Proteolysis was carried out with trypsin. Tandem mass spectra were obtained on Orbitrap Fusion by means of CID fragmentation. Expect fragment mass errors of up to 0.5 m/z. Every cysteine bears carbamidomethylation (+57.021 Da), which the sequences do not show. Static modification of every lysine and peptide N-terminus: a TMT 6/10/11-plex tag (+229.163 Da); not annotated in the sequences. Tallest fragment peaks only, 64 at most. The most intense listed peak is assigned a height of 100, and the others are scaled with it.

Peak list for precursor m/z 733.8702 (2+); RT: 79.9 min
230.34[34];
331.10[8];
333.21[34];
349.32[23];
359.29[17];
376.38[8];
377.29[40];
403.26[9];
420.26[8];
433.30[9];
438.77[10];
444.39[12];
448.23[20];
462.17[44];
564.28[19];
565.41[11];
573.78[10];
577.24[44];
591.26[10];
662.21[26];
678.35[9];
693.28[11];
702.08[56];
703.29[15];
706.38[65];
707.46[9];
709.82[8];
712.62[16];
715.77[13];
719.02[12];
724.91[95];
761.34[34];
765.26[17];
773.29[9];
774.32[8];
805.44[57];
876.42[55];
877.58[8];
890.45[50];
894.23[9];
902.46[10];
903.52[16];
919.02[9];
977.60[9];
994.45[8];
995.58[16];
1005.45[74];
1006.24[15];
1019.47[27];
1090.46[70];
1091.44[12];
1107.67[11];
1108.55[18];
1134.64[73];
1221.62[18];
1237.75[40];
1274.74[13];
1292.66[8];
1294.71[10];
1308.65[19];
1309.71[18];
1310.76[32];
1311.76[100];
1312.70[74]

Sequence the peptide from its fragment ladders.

The precursor ion at m/z 733.8702 carries charge 2+, so its neutral mass is 1465.726 Da.

The y-ion series, read from the C-terminus, with a start of 19.018 (water plus a proton):
y? 333.21: +314.19 = a mass that would fit Q + W
y? 462.17: +128.96 = E
y? 591.26: +129.09 = E
y? 662.21: +70.95 = A
y? 761.34: +99.13 = V
y? 890.45: +129.11 = E
y? 1019.47: +129.02 = E
y? 1090.46: +70.99 = A
Gap between the last y ion and the whole peptide (MH+): 376.27 = F with the terminal +229.16

The b series is read from the N-terminus and starts from a proton (1.007):
b1 377.29: +376.28 = F with the terminal +229.16
b2 448.23: +70.94 = A
b3 577.24: +129.01 = E
b4 706.38: +129.14 = E
b5 805.44: +99.06 = V
b6 876.42: +70.98 = A
b7 1005.45: +129.03 = E
b8 1134.64: +129.19 = E
b9 1221.62: +86.98 = S
b10 1292.66: +71.04 = A
From the final b ion to the whole peptide (MH+ minus water): 156.06 = R

The peptide assignment is FAEEVAEESAR, for which the calculated mass is 1465.725 Da.

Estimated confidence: 0.99
Ion assignments:
m/z 333.21: y_3
m/z 462.17: y_4
m/z 591.26: y_5
m/z 662.21: y_6
m/z 761.34: y_7
m/z 890.45: y_8
m/z 1019.47: y_9
m/z 1090.46: y_10
m/z 377.29: b_1
m/z 448.23: b_2
m/z 577.24: b_3
m/z 706.38: b_4
m/z 805.44: b_5
m/z 876.42: b_6
m/z 1005.45: b_7
m/z 1134.64: b_8
m/z 1221.62: b_9
m/z 1292.66: b_10
m/z 349.32: a_1
m/z 420.26: a_2
m/z 678.35: a_4
m/z 724.91: prec-H2O++
m/z 707.46: b_4 isotope
m/z 877.58: b_6 isotope
m/z 1091.44: y_10 isotope